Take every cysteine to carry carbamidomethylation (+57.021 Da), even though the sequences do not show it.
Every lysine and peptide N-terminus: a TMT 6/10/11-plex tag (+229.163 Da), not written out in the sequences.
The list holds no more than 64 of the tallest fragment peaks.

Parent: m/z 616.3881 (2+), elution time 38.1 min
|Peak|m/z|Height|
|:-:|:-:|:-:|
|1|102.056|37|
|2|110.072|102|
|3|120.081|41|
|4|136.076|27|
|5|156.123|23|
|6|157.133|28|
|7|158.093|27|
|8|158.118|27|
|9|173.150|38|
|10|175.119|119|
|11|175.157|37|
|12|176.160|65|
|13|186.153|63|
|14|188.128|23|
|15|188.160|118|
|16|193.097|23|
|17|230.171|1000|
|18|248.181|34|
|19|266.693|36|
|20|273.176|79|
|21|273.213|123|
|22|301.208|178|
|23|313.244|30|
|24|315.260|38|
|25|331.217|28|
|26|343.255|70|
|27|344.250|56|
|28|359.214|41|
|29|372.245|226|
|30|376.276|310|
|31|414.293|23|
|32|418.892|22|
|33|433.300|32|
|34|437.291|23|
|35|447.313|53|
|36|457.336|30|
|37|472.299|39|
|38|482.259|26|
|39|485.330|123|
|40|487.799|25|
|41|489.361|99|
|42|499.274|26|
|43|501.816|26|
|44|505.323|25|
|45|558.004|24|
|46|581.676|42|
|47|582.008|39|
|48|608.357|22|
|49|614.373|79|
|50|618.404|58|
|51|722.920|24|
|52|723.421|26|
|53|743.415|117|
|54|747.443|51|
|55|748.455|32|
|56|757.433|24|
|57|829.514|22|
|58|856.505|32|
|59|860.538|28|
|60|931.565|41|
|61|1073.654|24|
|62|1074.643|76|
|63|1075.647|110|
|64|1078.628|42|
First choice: AAIEEIK (uncertain); or AAIEELK (uncertain)
Precursor neutral mass: 1230.762 Da
Peak labels for the first candidate:
m/z 102.06: E immonium
m/z 230.17: cleaved tag
m/z 273.21: a1
m/z 301.21: b1
m/z 344.25: a2
m/z 372.25: b2
m/z 376.28: y1
m/z 457.34: a3
m/z 485.33: b3
m/z 489.36: y2
m/z 614.37: b4
m/z 618.40: y3
m/z 743.42: b5
m/z 747.44: y4
m/z 856.51: b6
m/z 860.54: y5
m/z 931.57: y6

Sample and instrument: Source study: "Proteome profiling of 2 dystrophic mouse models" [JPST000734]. The sample comes from Mus musculus. Conditions of this sample: strain: C57BL/6 background; material: tibialis anterior muscle; health: mixed: healthy and Duchenne muscular dystrophy models; time: 16 weeks of age; multiplexed genotypes: wild type, mdx, mdx52 (3 mice each); fraction: IEF fraction 53. For digestion, trypsin was used. Instrument used: Q Exactive. Fragmentation used: HCD.